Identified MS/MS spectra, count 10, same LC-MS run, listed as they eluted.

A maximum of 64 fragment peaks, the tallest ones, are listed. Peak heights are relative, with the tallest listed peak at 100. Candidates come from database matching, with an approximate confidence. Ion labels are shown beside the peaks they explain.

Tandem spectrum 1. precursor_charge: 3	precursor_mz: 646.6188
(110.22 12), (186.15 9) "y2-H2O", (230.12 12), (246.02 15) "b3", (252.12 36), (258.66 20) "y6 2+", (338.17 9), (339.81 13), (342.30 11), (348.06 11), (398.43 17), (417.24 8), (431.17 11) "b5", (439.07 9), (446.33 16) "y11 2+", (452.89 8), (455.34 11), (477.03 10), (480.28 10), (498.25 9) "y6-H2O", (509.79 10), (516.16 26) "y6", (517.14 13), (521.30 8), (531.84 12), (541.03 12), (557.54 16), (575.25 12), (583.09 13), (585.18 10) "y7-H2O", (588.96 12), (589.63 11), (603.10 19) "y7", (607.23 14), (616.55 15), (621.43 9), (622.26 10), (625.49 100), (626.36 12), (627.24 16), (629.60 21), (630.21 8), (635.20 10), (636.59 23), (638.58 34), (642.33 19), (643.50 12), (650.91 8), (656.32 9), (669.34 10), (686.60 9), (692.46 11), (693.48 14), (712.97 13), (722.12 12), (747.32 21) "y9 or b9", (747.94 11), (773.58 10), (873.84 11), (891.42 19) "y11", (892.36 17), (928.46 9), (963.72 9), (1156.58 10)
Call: SGTANSTGANDAGSGSSPGASGK
Reliability: high, 90%
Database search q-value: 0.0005

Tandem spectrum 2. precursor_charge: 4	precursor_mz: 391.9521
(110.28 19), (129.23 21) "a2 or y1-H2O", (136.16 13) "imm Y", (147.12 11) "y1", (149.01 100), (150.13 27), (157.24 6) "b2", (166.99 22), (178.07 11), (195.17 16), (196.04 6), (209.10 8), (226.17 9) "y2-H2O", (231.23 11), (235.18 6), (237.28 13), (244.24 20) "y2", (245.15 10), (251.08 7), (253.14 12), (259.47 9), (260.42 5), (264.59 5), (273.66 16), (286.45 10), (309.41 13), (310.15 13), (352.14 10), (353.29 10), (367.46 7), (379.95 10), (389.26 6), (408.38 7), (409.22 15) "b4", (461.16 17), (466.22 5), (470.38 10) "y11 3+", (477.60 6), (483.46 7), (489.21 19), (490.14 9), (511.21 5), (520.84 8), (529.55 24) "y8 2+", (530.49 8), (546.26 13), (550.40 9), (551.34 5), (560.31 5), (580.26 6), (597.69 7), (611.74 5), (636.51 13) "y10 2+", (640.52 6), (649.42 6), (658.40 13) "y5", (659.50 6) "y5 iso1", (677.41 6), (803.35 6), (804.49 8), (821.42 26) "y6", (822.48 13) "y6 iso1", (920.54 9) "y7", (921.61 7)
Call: VGHDVHVYEREPK
Reliability: very high, 99%
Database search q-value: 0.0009

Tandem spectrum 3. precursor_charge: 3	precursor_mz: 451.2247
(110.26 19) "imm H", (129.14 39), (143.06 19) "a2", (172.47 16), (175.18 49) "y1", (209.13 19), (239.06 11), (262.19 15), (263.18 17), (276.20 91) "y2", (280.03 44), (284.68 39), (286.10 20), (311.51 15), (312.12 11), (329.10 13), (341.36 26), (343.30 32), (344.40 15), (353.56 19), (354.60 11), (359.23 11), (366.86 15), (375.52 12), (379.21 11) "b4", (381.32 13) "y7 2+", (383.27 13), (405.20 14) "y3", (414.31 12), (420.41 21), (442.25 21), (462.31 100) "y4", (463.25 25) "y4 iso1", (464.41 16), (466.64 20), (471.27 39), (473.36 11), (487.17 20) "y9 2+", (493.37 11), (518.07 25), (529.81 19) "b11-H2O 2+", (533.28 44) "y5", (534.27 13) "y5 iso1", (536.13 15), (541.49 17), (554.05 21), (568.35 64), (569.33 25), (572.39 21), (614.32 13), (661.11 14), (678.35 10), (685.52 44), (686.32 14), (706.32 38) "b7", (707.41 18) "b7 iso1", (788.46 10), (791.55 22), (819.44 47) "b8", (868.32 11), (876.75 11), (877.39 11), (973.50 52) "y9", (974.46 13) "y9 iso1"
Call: VAAHPDDLAGETR
Reliability: very high, 99%
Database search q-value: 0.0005

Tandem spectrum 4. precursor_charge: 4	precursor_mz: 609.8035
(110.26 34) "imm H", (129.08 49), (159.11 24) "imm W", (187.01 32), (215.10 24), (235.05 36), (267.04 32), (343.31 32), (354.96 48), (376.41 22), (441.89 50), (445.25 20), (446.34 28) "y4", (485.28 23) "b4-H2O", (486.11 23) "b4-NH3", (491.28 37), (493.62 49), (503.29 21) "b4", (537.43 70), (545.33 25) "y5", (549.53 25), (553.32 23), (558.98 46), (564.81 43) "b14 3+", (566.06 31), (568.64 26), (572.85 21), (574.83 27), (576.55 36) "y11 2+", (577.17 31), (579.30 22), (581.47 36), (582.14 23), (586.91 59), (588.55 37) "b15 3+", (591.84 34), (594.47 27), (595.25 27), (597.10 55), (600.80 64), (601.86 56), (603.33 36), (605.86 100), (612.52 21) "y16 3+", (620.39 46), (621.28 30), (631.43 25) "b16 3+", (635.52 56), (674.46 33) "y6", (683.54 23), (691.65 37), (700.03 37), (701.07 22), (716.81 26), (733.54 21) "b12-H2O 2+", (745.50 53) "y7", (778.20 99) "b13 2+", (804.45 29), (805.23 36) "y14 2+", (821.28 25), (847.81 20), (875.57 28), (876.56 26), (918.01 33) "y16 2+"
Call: NHNHVPEWRDPTAHAEVSAIR
Reliability: very high, 99%
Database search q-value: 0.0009

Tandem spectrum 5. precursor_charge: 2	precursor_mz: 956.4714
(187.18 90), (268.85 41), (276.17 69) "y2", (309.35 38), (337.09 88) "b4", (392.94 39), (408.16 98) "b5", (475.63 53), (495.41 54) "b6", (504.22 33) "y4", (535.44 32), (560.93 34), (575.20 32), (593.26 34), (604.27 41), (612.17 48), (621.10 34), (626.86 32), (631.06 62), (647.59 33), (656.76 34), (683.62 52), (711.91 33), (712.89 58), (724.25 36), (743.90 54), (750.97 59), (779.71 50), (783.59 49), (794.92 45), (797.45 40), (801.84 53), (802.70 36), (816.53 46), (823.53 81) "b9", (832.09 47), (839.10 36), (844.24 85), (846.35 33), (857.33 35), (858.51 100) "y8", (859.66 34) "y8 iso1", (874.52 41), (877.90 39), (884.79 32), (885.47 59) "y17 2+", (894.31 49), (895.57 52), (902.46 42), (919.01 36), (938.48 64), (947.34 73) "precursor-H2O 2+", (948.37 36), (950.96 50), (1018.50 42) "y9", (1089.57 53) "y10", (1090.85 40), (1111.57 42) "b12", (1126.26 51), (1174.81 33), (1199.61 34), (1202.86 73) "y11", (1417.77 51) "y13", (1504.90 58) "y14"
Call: AAGHASSQIAC(+57.02)GPVTLDTR
Reliability: very high, 99%
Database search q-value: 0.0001

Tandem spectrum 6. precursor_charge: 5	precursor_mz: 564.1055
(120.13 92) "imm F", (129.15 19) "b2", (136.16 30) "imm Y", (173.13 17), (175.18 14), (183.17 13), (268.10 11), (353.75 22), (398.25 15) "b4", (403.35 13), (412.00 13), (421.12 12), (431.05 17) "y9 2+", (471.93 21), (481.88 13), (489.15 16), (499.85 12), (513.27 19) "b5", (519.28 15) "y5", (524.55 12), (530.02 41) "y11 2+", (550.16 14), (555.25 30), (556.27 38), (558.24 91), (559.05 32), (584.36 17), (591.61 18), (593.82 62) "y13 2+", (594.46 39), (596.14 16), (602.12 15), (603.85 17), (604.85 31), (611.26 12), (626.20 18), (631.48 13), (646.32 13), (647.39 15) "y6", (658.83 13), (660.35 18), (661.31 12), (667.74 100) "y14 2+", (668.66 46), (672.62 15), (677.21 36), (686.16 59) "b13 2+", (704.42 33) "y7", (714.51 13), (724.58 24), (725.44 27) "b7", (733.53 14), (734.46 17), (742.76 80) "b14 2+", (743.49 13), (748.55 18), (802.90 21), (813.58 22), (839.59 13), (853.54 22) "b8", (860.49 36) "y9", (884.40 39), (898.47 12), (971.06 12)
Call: AGLRDPDKPIGSYLFAGPTGVGKTEAAK
Reliability: very high, 99%
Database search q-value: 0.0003

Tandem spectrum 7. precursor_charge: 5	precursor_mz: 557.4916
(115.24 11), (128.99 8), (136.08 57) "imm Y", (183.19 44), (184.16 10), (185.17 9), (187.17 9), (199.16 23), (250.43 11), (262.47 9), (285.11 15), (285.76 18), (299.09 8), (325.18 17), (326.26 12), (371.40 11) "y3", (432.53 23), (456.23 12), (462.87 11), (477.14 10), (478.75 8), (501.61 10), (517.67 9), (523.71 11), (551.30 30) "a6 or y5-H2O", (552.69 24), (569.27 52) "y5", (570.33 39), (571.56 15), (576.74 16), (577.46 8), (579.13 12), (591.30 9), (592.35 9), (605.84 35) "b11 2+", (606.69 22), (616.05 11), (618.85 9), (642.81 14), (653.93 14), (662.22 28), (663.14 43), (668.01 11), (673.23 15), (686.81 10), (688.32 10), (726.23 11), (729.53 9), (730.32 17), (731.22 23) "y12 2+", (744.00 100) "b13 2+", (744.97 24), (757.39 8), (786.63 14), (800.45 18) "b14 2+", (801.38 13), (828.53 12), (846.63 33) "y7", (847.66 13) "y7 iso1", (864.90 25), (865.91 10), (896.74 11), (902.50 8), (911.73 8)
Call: AAADHLLEHHDIYIQPINYPTVPR
Reliability: high, 90%
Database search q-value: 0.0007

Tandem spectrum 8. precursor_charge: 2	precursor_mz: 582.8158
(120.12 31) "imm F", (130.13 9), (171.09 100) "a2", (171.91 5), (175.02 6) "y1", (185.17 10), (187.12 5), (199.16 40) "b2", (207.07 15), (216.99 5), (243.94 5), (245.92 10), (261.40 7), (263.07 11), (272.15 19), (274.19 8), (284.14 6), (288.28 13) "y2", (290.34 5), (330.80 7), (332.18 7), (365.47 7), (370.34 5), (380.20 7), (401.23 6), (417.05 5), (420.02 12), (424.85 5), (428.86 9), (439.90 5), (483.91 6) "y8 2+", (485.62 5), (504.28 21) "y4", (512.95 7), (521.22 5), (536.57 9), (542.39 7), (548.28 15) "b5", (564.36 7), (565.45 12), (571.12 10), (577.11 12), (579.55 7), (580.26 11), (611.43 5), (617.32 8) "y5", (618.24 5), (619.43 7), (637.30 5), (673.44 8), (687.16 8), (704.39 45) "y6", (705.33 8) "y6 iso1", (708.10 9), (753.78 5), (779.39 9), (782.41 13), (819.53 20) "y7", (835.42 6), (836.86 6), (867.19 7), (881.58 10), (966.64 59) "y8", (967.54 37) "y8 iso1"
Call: VVFDSLSELR
Reliability: very high, 99%
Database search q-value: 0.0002

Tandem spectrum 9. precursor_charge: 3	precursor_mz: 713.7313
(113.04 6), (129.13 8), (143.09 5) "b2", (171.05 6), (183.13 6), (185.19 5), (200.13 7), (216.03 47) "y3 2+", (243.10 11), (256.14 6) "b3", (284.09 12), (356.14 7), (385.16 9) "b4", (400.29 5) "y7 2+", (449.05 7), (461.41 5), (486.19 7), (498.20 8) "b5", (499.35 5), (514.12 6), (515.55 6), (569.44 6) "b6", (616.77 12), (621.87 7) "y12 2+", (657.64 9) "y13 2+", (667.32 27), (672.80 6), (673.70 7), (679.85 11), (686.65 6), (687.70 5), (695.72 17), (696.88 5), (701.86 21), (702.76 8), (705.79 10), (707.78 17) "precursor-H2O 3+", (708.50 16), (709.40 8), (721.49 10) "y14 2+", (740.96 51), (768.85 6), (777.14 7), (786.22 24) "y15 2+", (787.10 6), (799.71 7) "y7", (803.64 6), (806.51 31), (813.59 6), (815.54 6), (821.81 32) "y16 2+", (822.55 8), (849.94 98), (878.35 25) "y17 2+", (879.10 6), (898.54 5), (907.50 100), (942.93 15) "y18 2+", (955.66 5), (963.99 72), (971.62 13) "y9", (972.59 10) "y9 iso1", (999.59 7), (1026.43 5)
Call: AALELAEQAGTLGDLAALQKR
Reliability: very high, 99%
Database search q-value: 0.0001

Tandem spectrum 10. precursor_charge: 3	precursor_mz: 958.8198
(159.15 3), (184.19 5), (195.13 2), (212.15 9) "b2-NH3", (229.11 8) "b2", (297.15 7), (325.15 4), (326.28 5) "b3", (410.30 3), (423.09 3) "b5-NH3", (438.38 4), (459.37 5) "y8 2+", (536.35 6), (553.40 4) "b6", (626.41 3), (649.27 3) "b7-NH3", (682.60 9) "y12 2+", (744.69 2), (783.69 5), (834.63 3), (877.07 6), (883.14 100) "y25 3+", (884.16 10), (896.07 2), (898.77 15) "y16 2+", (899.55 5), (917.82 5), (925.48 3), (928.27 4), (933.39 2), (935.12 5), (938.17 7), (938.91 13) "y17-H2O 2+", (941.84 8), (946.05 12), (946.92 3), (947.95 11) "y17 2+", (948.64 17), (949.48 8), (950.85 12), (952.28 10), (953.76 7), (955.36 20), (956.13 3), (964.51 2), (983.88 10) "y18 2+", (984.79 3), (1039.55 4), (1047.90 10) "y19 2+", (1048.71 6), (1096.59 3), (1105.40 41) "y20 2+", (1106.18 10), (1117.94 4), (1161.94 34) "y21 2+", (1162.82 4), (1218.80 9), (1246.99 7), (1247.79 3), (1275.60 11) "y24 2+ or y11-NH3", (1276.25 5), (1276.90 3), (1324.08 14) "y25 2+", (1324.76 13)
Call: NNPGGLLDQAVMVSDAFLDRGEIVSTR
Reliability: high, 90%
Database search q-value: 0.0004

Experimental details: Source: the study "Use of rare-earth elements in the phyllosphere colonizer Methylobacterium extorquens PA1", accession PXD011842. Species of origin: Methylorubrum extorquens PA1. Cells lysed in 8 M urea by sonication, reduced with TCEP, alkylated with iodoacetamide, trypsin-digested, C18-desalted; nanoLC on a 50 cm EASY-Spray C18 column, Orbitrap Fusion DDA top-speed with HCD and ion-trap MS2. Recorded for this sample: strain: PA1; material: bacterial cells; setting: in planta (Arabidopsis thaliana phyllosphere). Proteins were cut into peptides with trypsin. Instrument = Orbitrap Fusion; fragmentation = HCD. Fragment tolerance: 0.5 m/z.